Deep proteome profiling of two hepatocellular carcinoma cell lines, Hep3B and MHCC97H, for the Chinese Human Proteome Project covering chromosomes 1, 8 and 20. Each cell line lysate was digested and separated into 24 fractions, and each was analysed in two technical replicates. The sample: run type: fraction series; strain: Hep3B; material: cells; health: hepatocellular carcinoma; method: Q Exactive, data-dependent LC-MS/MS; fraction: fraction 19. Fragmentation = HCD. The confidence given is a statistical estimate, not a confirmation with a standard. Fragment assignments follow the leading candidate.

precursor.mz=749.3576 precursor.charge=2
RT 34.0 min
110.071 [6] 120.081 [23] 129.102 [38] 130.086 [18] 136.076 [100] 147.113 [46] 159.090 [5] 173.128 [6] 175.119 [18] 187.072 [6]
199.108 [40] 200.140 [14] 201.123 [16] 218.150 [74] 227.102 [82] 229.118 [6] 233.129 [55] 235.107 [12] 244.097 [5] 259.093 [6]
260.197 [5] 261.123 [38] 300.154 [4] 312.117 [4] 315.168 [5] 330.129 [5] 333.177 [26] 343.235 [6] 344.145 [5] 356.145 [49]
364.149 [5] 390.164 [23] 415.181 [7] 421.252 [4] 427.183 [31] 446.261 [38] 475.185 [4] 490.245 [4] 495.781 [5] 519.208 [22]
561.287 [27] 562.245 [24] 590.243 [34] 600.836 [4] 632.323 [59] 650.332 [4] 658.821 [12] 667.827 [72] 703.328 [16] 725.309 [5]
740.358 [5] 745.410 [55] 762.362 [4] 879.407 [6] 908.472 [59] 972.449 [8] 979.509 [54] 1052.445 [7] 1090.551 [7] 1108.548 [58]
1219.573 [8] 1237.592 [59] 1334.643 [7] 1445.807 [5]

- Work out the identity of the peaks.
  147.11 = y(1) +K, 218.15 = y(2) +A, 333.18 = y(3) +D, 446.26 = y(4) +L, 561.29 = y(5) +D, 632.32 = y(6) +A, 745.41 = y(7) +I, 908.47 = y(8) +Y, 979.51 = y(9) +A, 1108.55 = y(10) +E, 1237.59 = y(11) +E, 1334.64 = y(12) +P, 667.83 = y(12)^2, 261.12 = b(2) +YP, 390.16 = b(3) +E, 519.21 = b(4) +E, 590.24 = b(5) +A, 129.10 = y(1)-H2O, 130.09 = y(1)-NH3, 200.14 = y(2)-H2O, 201.12 = y(2)-NH3, 315.17 = y(3)-H2O, 1090.55 = y(10)-H2O, 1219.57 = y(11)-H2O, 658.82 = y(12)-H2O^2, 233.13 = a(2), 740.36 = p-H2O^2, 187.07 = int(AD), 199.11 = int(PE-CO), 227.10 = int(PE), 229.12 = int(DL), 235.11 = int(AY), 259.09 = int(EE), 300.15 = int(IAD), 312.12 = int(EEA-H2O), 330.13 = int(EEA), 344.15 = int(DLD), 356.15 = int(PEE), 364.15 = int(EAY), 415.18 = int(ADLD), 427.18 = int(PEEA), 703.33 = int(PEEAYI), 136.08 = imm(Y)

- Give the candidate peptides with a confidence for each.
  YPEEAYIADLDAK
How sure: 99%

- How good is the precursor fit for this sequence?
  Calculated m/z 749.3590 implies an error of -1.9 ppm.